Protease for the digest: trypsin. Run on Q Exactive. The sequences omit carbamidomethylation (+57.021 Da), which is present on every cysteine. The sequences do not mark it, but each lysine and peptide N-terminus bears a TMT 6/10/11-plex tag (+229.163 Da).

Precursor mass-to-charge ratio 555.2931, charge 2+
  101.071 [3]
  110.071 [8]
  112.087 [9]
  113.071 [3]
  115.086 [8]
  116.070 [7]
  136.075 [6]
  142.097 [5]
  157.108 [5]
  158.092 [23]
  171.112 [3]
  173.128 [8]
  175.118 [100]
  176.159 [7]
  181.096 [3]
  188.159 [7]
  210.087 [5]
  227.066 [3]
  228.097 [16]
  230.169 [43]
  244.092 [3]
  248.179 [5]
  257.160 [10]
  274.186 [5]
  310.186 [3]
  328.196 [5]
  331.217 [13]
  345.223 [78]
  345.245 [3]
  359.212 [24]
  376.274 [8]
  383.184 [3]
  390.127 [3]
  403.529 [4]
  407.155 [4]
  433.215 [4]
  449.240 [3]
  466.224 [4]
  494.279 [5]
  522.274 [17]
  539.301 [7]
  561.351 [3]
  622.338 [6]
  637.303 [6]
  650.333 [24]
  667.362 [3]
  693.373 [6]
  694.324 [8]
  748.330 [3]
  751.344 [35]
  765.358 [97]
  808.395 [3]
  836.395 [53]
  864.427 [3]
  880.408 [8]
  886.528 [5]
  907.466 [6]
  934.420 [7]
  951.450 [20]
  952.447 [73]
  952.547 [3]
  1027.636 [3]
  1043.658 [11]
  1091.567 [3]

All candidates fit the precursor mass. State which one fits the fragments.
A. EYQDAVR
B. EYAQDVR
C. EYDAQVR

EYQDAVR, option A. b and y ions that find a matching peak: 8 for A, 5 for B and 6 for C.

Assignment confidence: 99%
Ions assigned: 175.118 [y1]; 765.358 [b4]; 345.223 [y3]; 836.395 [b5]; 230.169 [cleaved tag]; 359.212 [b1]; 650.333 [b3]; 158.092 [y1-NH3]; 522.274 [b2]; 331.217 [a1]; 257.160 [y2-NH3]; 112.087 [immonium R-NH3]; 622.338 [a3]; 136.075 [immonium Y]; 328.196 [y3-NH3]; 494.279 [a2]; 274.186 [y2]; 157.108 [y1-H2O]; 407.155 [internal YQD]; 101.071 [immonium Q]; 244.092 [internal QD]; 171.112 [internal AV]; 748.330 [b4-NH3]